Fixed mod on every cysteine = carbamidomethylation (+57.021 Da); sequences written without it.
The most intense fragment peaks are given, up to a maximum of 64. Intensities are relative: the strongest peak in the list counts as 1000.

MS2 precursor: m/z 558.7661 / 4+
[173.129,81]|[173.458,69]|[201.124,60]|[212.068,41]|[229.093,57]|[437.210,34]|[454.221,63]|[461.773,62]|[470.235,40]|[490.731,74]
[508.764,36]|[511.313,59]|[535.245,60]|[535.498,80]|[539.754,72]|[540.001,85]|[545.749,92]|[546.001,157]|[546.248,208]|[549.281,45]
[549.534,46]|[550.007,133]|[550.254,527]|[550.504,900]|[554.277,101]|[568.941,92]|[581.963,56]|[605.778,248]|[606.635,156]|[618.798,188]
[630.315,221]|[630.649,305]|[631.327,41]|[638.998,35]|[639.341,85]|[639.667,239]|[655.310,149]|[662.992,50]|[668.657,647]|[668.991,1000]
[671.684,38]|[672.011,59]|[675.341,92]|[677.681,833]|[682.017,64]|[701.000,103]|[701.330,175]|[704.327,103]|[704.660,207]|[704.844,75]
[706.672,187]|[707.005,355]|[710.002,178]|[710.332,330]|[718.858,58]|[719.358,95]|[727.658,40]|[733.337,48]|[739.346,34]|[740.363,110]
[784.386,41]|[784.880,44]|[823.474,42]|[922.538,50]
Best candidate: NNDALHMSLESLICESRDK, confident
Modified residues: only the fixed ones
Chemical formula: C90H150N28O34S2
Theoretical neutral mass: 2231.0311 Da
Precursor error: +1.9 ppm
Cleavages seen: 10 of 18
Residues whose order the peaks leave open: H6-M7, S11-L12, I13-K19
Assignments:
- y7^2, 454.22
- y9^2, 554.28
- y10^2, 618.80
- y11^2, 675.34
- y12^2, 718.86
- y14^3, 568.94
- y15^3, 606.64
- y16^3, 630.32
- y17^3, 668.66
- y18^3, 706.67
- b2, 229.09
- b2-17, 212.07
- y16^3 isotope, 630.65
- y17^3 isotope, 668.99
- y18^3 isotope, 707.01
- y12^2 isotope, 719.36

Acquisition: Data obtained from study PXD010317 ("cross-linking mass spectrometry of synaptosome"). Taxonomy: Mus musculus. Recorded for this sample: run type: fraction series; strain: C57BL/6; material: cerebellum; extract: synaptosome fraction; treatment: DSSO cross-linking; fraction: SCX fraction 18. Digested with trypsin. Instrument = LTQ Orbitrap Elite; fragmentation = CID.